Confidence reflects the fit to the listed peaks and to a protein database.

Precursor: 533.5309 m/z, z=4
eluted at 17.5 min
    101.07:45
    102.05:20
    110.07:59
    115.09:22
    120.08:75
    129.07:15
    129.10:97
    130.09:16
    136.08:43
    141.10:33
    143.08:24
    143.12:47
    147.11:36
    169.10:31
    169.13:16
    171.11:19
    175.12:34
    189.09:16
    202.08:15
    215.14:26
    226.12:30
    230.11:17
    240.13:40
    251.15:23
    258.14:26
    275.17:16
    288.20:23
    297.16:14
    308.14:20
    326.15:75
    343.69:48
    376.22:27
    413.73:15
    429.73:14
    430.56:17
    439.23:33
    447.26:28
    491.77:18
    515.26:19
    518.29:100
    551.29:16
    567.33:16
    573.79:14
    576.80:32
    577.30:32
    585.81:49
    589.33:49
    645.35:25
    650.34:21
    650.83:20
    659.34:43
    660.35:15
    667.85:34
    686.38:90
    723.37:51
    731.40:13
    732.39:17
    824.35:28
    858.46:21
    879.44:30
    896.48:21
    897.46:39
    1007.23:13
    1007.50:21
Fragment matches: 147.11 = y1, 275.17 = y2, 376.22 = y3, 447.26 = y4, 518.29 = y5, 589.33 = y6, 686.38 = y7, 343.69 = y7^2, 189.09 = b2, 326.15 = b3, 439.23 = b4, 858.46 = b8, 429.73 = b8^2, 585.81 = b11^2, 659.34 = b12^2, 723.37 = b13^2, 129.10 = y1-H2O, 130.09 = y1-NH3, 258.14 = y2-NH3, 308.14 = b3-H2O, 576.80 = b11-H2O^2, 650.34 = b12-H2O^2, 650.83 = b12-NH3^2, 115.09 = AA-CO internal, 141.10 = PA-CO internal, 143.08 = AA internal, 143.12 = IG-CO internal, 169.10 = PA internal, 171.11 = IG internal, 226.12 = PQ internal, 230.11 = TQ internal, 240.13 = PAA internal, 251.15 = HI internal, 297.16 = QPA internal, 101.07 = Imm-Q, 110.07 = Imm-H, 120.08 = Imm-F, 577.30 = b11-H2O^2+i
Candidate: TSHIGKPHPQSFQPAAATQK - 0.99
PTMs: none; Chemical formula: C94H147N29O28; Calculated mass: 2130.0970 Da; Precursor error: -1.2 ppm; Cleavages seen: 13 of 19; Observed mass: 2130.094 Da; Stretches of unproven order: T1-S2, G5-H8, P9-S11

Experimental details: Sample details: run type: standard. Spectra were acquired by HCD fragmentation. These are synthetic peptides, not a digest.